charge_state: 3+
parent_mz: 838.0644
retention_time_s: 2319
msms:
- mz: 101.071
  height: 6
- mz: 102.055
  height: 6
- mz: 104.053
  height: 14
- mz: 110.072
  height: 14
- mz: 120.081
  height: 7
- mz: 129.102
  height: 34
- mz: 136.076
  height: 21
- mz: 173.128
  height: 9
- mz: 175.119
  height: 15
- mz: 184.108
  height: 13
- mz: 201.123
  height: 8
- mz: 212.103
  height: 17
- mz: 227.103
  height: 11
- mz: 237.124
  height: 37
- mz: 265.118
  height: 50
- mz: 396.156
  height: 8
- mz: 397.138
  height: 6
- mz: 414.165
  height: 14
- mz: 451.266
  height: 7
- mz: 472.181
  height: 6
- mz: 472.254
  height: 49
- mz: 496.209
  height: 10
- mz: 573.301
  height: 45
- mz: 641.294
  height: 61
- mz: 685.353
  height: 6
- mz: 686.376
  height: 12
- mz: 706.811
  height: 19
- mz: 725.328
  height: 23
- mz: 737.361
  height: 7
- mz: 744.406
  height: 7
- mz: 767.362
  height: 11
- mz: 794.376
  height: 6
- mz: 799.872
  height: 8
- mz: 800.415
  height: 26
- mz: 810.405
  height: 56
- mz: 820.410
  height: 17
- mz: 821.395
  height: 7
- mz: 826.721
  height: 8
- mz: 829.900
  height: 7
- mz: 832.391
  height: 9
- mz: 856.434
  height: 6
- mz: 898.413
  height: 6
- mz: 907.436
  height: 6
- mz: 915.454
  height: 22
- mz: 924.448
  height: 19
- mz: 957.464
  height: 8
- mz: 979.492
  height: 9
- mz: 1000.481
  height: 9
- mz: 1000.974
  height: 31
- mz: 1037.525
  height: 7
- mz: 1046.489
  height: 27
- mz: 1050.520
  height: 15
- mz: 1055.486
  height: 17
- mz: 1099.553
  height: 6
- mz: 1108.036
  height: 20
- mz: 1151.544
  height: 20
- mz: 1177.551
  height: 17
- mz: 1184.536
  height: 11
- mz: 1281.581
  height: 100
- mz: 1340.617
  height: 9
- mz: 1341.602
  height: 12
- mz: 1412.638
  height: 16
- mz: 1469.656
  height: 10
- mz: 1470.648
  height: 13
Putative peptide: NPSDVSTTLKEYMMDNLTPAER
Assignment confidence: 0.99
Cleavages seen: 13 of 21 | Protein match: Putative aminopeptidase (Celly_0601, F0RAP3) | Taxon: Cellulophaga lytica | Observed mass: 2511.171 Da
Annotated peaks:
102.055  E immonium
104.053  M immonium
136.076  Y immonium
175.119  y1
184.108  a2
212.103  b2
396.156  b4-H2O
397.138  b4-NH3
414.165  b4
472.254  y4
496.209  b5-NH3
573.301  y5
686.376  y6
725.328  b13-NH3++
800.415  y7
832.391  precursor-NH3+++
898.413  b9-NH3
915.454  b9
1000.481  y17++
1046.489  y9
1177.551  y10
1340.617  y11
1469.656  y12
1470.648  y12 13C
Probably mixed in: TYMPEMNPMMIYR, 2+, precursor 838.87. Ions: b2 265.118, y3 451.266, y6 810.405, y7 924.448, y8 1055.486, y9 1184.536, y10 1281.581

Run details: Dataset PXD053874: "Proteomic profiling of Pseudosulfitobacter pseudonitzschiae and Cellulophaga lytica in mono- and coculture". Species listed for the study: Cellulophaga lytica and Pseudosulfitobacter pseudonitzschiae. Sample details: material: cells from agar colonies; medium: RMAR agar (1.2% agar). Digestion enzyme: trypsin. Recorded with HCD fragmentation (instrument: Orbitrap Exploris 480).